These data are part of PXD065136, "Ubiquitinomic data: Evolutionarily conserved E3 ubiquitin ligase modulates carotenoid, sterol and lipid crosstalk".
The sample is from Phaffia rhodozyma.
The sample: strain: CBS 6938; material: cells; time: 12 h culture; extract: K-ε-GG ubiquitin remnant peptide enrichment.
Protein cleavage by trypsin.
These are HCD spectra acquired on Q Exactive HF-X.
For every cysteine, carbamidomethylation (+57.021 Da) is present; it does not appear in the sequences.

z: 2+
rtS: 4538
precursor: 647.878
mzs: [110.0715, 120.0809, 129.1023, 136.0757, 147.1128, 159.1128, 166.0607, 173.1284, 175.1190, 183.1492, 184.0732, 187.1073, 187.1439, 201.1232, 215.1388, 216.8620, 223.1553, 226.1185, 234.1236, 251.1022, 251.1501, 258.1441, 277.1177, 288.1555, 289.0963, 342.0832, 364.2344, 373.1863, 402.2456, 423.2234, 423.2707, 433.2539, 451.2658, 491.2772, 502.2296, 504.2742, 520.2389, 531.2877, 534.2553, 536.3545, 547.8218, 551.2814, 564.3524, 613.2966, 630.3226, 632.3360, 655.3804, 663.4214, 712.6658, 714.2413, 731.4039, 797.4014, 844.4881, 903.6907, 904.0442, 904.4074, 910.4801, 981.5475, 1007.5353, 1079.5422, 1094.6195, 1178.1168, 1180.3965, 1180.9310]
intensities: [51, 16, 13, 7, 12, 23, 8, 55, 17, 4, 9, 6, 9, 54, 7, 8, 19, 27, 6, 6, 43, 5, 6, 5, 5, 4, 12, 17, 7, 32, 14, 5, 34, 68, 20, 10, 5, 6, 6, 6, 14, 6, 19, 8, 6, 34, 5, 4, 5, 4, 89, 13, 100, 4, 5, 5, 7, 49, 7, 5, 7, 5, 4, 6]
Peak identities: 175.1190 is y(1), 402.2456 is y(3), 531.2877 is y(4), 632.3360 is y(5), 731.4039 is y(6), 844.4881 is y(7), 981.5475 is y(8), 491.2772 is y(8)(2+), 547.8218 is y(9)(2+), 201.1232 is b(2), 451.2658 is b(4), 564.3524 is b(5), 663.4214 is b(6), 433.2539 is b(4)-18, 173.1284 is a(2), 423.2707 is a(4), 536.3545 is a(5), 223.1553 is int. IH-28, 251.1501 is int. IH, 364.2344 is int. IIH, 110.0715 is H immonium
Top hit: SIIHLVTELNR, 99%
PTMs: none; Monoisotopic mass: 1293.7405 Da; Backbone bonds with an ion: 8 of 10; Protein: Diphosphomevalonate decarboxylase (A0A0F7SN57); Position in protein: 280-290; Precursor neutral mass: 1293.741 Da; Order not fixed by the main ion series: S1-I2, L9-N10